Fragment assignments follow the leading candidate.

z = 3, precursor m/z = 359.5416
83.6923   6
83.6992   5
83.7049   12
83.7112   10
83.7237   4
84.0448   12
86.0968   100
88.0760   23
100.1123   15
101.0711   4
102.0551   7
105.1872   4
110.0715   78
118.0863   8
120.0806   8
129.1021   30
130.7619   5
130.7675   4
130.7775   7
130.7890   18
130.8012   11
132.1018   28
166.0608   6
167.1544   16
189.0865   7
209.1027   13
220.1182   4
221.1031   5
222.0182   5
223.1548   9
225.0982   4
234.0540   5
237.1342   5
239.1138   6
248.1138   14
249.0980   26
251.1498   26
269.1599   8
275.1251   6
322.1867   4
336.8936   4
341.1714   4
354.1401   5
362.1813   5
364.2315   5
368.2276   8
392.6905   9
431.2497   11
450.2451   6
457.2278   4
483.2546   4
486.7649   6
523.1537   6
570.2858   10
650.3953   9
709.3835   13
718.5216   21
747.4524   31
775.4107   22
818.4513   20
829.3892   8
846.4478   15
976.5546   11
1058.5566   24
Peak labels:
  132.10 y1
  368.23 y3
  209.10 b2
  322.19 b3
  709.38 b6
  846.45 b7
  818.45 a7
  364.23 LHI internal
  86.10 immonium L/I
  110.07 immonium H
Hits:
1) AHLHIHHVI (0.98)
PTMs: none
Molecular formula: C50H77N17O10
Precursor error: -0.9 ppm
Bond coverage: 5 of 8
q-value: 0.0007
Source protein: Mitogen-activated protein kinase kinase kinase kinase 4 (MAP4K4, O95819)
Species: Homo sapiens
Measured neutral mass: 1075.603 Da
Residues the ladder does not order: A1-H2, H4-H6

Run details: Sample: Homo sapiens. Sample conditions: material: lung tumor tissue; clinical group: non-small cell lung carcinoma; extract: MHC class I immunoprecipitation (W6/32), eluted peptides. No protease was added before measurement. The peptides were measured on orbitrap.